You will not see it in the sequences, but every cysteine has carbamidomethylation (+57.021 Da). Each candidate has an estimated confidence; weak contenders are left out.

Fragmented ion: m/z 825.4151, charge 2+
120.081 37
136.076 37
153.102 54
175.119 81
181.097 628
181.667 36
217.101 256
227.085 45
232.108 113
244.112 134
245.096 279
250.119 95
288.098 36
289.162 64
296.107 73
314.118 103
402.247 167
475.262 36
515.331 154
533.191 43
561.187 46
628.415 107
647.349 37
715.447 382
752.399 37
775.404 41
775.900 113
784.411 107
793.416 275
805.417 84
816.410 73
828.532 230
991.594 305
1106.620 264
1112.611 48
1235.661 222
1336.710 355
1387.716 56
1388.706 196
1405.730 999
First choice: NNEIQFVSATAGSVGR (35%); else none of these (65%)
Peak labels: 175.12 [y1+] | 475.26 [y5+] | 647.35 [y7+] | 805.42 [y9+] | 816.41 [precursor-H2O++] | 120.08 [immonium F]

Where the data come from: The origin of the sample is Mycobacterium tuberculosis H37Rv. The proteins underwent trypsin digestion. The data come from Orbitrap Eclipse.